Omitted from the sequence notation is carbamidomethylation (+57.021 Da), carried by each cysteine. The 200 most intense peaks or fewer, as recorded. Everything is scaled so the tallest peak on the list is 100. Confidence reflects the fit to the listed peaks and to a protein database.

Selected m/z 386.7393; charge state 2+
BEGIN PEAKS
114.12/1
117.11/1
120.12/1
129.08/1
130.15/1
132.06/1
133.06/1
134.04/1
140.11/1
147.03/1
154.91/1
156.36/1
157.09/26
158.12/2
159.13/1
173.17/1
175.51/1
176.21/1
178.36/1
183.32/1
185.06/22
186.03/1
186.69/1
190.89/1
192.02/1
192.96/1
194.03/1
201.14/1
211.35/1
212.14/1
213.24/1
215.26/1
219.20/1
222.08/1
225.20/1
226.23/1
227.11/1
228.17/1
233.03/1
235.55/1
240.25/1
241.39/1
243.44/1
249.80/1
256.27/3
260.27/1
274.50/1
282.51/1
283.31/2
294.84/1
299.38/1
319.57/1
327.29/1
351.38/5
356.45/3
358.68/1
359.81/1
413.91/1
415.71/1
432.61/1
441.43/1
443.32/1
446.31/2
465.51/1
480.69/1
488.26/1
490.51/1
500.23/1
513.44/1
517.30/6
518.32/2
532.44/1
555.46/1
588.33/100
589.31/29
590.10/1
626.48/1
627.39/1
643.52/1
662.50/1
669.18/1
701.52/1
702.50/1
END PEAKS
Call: AIAAWLK
Assignment confidence: 99%
Modifications: none; Molecular formula: C38H61N9O8; Precursor mass error: -0.3 ppm; Share of listed intensity explained: 88%; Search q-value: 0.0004; Neutral mass: 771.464 Da
Peaks accounted for: y5 = 588.33, y5 isotope = 589.31, a2 = 157.09, b2 = 185.06, y4 = 517.30, y6++ = 351.38, b3 = 256.27, y3 = 446.31, y4 isotope = 518.32

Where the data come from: Digestion of the proteins employed trypsin. Which instrument? LTQ Orbitrap Velos. Low-resolution MS/MS; allow 0.5 m/z on fragment masses.